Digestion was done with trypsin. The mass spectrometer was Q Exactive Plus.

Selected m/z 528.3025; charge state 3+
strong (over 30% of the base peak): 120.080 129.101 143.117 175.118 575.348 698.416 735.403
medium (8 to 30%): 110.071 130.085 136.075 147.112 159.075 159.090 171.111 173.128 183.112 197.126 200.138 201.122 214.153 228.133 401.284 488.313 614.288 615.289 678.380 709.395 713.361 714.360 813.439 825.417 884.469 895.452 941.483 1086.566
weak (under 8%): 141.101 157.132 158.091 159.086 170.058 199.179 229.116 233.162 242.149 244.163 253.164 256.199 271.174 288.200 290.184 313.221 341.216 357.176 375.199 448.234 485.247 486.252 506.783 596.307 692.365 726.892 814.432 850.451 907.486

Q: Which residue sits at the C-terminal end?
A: Arginine, written R.

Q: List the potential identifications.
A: INIRPDE[Carbamidomethyl]ISSIIR, probability 90%

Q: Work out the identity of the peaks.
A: 158.091 y1-NH3, 175.118 y1, 200.138 a2, 228.133 b2, 271.174 y2-NH3, 288.200 y2, 313.221 a3, 341.216 b3, 401.284 y3, 448.234 b7²⁺, 486.252 y8-H2O²⁺, 488.313 y4, 575.348 y5, 678.380 y11²⁺, 692.365 b6-NH3, 709.395 b6, 726.892 y12-NH3²⁺, 735.403 y12²⁺, 895.452 b7, 1086.566 y9

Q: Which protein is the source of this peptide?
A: ATP synthase subunit alpha, chloroplastic (atpA, A0T0F1), residues 2 to 14.

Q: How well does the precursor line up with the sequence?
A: Referenced to the computed m/z of 528.3019, the error is +1.1 ppm.

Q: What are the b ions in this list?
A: b2, b3, b6 and b7.

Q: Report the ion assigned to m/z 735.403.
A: The m/z 735.403 peak is y12²⁺, meaning the last 12 residues (NIRPDEISSIIR), charge 2+.